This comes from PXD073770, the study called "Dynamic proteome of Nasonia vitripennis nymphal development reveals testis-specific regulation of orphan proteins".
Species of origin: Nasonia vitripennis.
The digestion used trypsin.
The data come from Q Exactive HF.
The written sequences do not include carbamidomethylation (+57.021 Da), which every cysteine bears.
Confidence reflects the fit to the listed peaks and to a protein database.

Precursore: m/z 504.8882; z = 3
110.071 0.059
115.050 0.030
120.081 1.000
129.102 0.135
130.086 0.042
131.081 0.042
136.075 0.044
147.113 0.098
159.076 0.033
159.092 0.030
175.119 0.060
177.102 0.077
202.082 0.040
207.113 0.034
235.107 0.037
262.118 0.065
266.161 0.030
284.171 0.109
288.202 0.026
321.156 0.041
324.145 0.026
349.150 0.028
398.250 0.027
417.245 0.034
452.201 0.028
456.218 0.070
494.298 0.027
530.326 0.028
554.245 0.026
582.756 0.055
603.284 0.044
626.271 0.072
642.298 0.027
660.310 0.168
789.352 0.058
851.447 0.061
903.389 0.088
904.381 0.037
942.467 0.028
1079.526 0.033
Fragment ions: y1 +K = 147.113, y2 +H = 284.171, y4 +GD = 456.218, y5 +F = 603.284, y6 +G = 660.310, y7 +E = 789.352, y8 +N = 903.389, y8++ = 452.201, y10++ +GF = 554.245, y11++ +G = 582.756, y12++ +S = 626.271, b2 +GG = 115.050, b3 +F = 262.118, b4 +S = 349.150, y1-H2O = 129.102, y1-NH3 = 130.086, y2-H2O = 266.161, y6-H2O = 642.298, a4 = 321.156, int. SGG = 202.082, int. FS-CO = 207.113, int. FS = 235.107, immonium H = 110.071, immonium F = 120.081
Rank 1: GGFSGGFNEGFGDHK (prob. 99%)
Elemental formula: C67H89N19O22 | Calculated mass: 1511.6430 Da | Intensity explained: 80% | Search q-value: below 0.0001